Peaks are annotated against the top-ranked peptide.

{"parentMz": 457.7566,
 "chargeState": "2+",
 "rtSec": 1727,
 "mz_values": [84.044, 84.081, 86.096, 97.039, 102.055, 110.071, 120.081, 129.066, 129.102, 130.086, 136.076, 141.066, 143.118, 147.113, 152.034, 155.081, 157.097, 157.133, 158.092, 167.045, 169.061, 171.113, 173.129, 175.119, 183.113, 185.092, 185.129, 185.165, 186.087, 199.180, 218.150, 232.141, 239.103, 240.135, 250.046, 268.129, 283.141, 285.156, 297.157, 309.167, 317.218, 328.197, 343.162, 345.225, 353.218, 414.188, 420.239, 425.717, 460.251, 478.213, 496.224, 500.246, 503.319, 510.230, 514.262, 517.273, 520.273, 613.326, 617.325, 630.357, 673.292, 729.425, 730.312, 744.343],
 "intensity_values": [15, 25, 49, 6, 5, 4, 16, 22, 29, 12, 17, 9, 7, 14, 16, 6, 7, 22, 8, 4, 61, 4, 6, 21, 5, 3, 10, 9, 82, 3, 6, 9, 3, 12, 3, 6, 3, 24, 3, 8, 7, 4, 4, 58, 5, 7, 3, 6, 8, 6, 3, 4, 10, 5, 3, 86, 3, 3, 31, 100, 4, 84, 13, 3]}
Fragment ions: y6 at 630.357; y5 at 517.273; y7 at 729.425; b2 at 186.087; b2-NH3 at 169.061; y3 at 345.225; imm L/I at 86.096; b3 at 285.156; y1 at 175.119; imm Q-NH3 at 84.044; a2 at 158.092; y4 at 460.251; internal LG-CO at 143.118; b3-NH3 at 268.129; y5-NH3 at 500.246; y3-NH3 at 328.197; internal LG at 171.113; internal LGDG at 343.162; y6-NH3 at 613.326; y8-H2O²⁺ at 420.239
Best hit: GQVLGDGIR (prob. 99%)
PTMs: none; Error: +0.6 ppm; Bonds covered: 6 of 8; Protein match: Dipeptidyl aminopeptidase BIII (KIW84_065435, A0A9D4WCZ0); Residues: 233-241; Species: Pisum sativum; Measured neutral mass: 913.499 Da; Order taken from the database: G1-Q2, G7-I8

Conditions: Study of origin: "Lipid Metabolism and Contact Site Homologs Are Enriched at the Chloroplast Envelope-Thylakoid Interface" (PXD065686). Species of origin: Lathyrus oleraceus. The study asks how lipids move from the chloroplast envelope to the thylakoid membrane, testing for direct membrane contacts. Pea chloroplast membranes were split into inner envelope and thylakoid fractions and then separated on continuous sucrose gradients. Serial gradient fractions were profiled by proteomics to find proteins enriched in an intermediate-density membrane population. Sample details: material: chloroplast membrane fraction; extract: sucrose gradient membrane fraction, in-gel tryptic digest. Enzyme: trypsin. The instrument in this experiment was Orbitrap Eclipse.